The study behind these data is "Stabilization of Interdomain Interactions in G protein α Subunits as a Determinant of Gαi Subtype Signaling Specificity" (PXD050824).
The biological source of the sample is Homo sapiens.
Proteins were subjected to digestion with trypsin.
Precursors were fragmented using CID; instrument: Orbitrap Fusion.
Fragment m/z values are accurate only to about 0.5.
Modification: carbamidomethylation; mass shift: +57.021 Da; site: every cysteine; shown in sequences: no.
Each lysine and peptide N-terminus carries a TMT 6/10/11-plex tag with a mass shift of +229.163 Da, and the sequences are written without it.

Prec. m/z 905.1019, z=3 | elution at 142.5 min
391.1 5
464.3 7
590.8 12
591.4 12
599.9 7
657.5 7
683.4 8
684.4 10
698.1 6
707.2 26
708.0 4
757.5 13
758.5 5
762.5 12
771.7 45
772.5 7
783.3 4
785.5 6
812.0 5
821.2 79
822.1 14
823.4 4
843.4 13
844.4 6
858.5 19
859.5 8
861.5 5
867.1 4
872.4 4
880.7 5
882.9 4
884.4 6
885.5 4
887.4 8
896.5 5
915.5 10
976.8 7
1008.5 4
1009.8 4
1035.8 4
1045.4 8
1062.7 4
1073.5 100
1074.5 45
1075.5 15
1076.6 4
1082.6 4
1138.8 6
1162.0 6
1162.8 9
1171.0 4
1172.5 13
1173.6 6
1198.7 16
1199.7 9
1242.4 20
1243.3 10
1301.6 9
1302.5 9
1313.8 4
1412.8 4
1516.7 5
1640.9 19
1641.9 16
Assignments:
391.1,y3+
657.5,b11++
707.2,b12++
757.5,b5+
758.5,b5+ isotope
762.5,b13-H2O++ or y6+
771.7,b13++
812.0,b14-H2O++
821.2,b14++
843.4,y7-H2O+
844.4,y7-H2O+ isotope
858.5,b6+
859.5,b6+ isotope
861.5,y7+
915.5,b7+
976.8,b17++
1073.5,y9+
1074.5,y9+ isotope
1162.0,b20++
1172.5,y10+
1173.6,y10+ isotope
1198.7,b10+
1199.7,b10+ isotope
1242.4,b21++
1301.6,y11+
1302.5,y11+ isotope
1313.8,b11+
1412.8,b12+
1640.9,b14+
1641.9,b14+ isotope
Peptide candidates: {"LEGDLTGPSVDVEVPDVELECPD": 0.99}
Modified residues: only the fixed ones; Formula: C113[13C]4H186N25[15N]O45S; Calculated monoisotopic mass: 2712.2891 Da; Intensity explained: 71%; Bonds covered: 12 of 22; Specificity: one end was not made by the enzyme; Residues whose order the peaks leave open: L1-L5, P8-V10, P15-D16, E18-E20, P22-D23